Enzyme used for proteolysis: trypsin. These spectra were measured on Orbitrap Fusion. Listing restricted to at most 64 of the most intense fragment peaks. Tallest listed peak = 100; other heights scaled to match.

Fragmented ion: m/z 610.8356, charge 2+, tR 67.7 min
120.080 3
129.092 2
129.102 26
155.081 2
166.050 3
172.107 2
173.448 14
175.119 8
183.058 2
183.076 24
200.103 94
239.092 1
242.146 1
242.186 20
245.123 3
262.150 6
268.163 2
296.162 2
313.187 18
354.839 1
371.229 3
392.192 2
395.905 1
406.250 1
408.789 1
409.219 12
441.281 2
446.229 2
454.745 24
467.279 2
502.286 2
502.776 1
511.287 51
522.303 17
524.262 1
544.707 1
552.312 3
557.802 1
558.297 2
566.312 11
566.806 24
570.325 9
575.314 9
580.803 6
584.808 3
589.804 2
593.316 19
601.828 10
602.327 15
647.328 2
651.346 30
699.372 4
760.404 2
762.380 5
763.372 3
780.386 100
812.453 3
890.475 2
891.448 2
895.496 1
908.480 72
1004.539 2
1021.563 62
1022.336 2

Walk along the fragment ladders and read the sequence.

For the precursor at m/z 610.8356 in charge state 2+, the neutral mass is 1219.657 Da.

y series, C-terminal end first, starting from the mass of water plus a proton (19.018):
y1 175.119: +156.101 = R
y2 262.150: +87.031 = S
y3 409.219: +147.069 = F
y4 522.303: +113.084 = L/I
y5 651.346: +129.043 = E
y6 780.386: +129.040 = E
y7 908.480: +128.094 = K
y8 1021.563: +113.083 = L/I
Subtracting the last y ion from MH+: 199.10 = a gap, perhaps A + Q

b series, reading in from the N-terminus, initial value a proton (1.007):
b2 200.103: +199.096 = a gap, perhaps A + Q
b3 313.187: +113.084 = L/I
b4 441.281: +128.094 = K
b5 570.325: +129.044 = E
b6 699.372: +129.047 = E
b7 812.453: +113.081 = L/I
Gap between the last b ion and the whole peptide (MH+, less water): 390.20 = an unassigned stretch

From these steps alone: {199.096}LKEELFSR. L is written for L/I.

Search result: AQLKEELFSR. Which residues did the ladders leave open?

199.096 Da is AQ, whose residues add up to 199.096.
Its calculated mass is 1219.656 Da, and the precursor gives 1219.657.

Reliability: confident, 99%
Identified fragments: y1+ 175.119; y2+ 262.150; y3+ 409.219; y4+ 522.303; y5+ 651.346; y6+ 780.386; y7+ 908.480; y7++ 454.745; y8+ 1021.563; y8++ 511.287; y9++ 575.314; b2+ 200.103; b3+ 313.187; b4+ 441.281; b5+ 570.325; b6+ 699.372; b7+ 812.453; y2-NH3+ 245.123; y3-NH3+ 392.192; y6-H2O+ 762.380; y7-H2O+ 890.475; y7-NH3+ 891.448; y7-NH3++ 446.229; y8-NH3+ 1004.539; y8-H2O++ 502.286; y8-NH3++ 502.776; y9-H2O++ 566.312; y9-NH3++ 566.806; b2-NH3+ 183.076; b3-NH3+ 296.162; b5-H2O+ 552.312; a2+ 172.107; precursor-H2O++ 601.828; precursor-NH3++ 602.327; internal-LK 242.186; internal-LKE 371.229; Imm-F 120.080